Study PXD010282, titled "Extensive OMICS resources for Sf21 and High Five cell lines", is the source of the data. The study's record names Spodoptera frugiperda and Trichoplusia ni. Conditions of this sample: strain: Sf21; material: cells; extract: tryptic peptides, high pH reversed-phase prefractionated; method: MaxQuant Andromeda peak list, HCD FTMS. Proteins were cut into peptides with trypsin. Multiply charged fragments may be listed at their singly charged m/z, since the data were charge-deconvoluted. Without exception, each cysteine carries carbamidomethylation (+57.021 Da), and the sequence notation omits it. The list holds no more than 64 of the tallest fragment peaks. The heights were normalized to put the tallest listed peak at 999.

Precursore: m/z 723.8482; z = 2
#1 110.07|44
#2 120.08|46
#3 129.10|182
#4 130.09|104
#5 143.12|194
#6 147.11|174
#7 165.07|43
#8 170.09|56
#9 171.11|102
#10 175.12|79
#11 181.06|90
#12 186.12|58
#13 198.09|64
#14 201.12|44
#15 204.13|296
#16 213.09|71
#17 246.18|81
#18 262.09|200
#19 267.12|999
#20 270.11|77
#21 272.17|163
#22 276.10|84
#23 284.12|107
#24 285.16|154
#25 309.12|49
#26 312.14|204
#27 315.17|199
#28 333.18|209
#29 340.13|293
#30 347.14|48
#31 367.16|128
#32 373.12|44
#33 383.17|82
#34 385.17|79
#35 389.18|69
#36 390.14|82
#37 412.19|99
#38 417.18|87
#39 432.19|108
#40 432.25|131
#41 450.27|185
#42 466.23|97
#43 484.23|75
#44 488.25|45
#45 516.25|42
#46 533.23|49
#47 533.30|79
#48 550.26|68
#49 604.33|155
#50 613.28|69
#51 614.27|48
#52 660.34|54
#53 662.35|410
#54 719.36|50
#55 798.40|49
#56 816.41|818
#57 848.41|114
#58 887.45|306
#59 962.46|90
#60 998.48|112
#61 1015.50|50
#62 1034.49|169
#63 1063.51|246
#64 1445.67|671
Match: GLNM(ox)QAPDATVEGK (near certain)
Intensity explained: 40% | Bonds covered: 11 of 13 | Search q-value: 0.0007 | Neutral mass: 1445.682 Da | Specificity: one end was not made by the enzyme
Explained peaks: y1 (147.11) | y2 (204.13) | y3 (333.18) | y4 (432.25) | y6 (604.33) | y7 (719.36) | y8 (816.41) | y9 (887.45) | y10 (1015.50) | b2 (171.11) | b3 (285.16) | b4 (432.19) | y1-H2O (129.10) | y1-NH3 (130.09) | y2-H2O (186.12) | y3-H2O (315.17) | y8-H2O (798.40) | y10-NH3 (998.48) | b6-H2O (613.28) | b6-NH3 (614.27) | a2 (143.12) | int(M(ox)QA) (347.14) | int(PDAT) (385.17) | int(NM(ox)Q) (390.14)